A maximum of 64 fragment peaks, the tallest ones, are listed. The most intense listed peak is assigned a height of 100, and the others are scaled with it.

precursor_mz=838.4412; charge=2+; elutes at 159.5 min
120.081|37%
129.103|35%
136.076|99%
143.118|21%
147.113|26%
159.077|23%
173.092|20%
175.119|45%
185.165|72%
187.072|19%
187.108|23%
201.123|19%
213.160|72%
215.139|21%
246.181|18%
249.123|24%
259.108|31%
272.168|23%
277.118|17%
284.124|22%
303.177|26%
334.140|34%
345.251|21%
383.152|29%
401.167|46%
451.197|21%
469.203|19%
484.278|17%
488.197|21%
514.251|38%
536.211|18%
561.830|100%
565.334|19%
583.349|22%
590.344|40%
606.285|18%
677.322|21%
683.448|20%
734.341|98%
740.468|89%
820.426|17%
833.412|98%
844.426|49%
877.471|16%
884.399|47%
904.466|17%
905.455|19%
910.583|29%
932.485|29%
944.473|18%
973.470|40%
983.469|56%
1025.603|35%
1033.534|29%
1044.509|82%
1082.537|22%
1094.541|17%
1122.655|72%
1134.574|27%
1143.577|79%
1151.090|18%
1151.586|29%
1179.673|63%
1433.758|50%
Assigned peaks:
* 147.113 = y1
* 246.181 = y2
* 345.251 = y3
* 683.448 = y7
* 740.468 = y8
* 910.583 = y10
* 1025.603 = y11
* 1122.655 = y12
* 561.830 = y12(2+)
* 1179.673 = y13
* 590.344 = y13(2+)
* 277.118 = b2
* 334.140 = b3
* 129.103 = y1-H2O
* 259.108 = b2-H2O
* 536.211 = b5-H2O
* 249.123 = a2
* 284.124 = int PN[Deamidated]A
* 120.081 = imm F
* 136.076 = imm Y
Top candidate: EFGYGPN[Deamidated]AVGPAAVVVK
Estimated probability: 99%
PTMs: deamidation on N7
Elemental formula: C78H118N18O23
Calculated mass: 1674.8617 Da
Precursor error: +3.7 ppm
Share of listed intensity explained: 35%
Backbone bonds with an ion: 11 of 16
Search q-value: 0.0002
Residues the ladder does not order: E1-F2, A8-V9, P11-V14

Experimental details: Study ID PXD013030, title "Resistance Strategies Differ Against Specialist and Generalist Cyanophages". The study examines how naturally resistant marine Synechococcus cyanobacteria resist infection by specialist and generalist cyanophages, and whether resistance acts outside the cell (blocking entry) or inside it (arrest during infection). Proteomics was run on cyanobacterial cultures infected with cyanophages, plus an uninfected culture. Sample details: organism: Synechococcus; treatment: cyanophage infection. The enzyme used for digestion was trypsin. The instrument was Q Exactive, and the fragmentation method was HCD.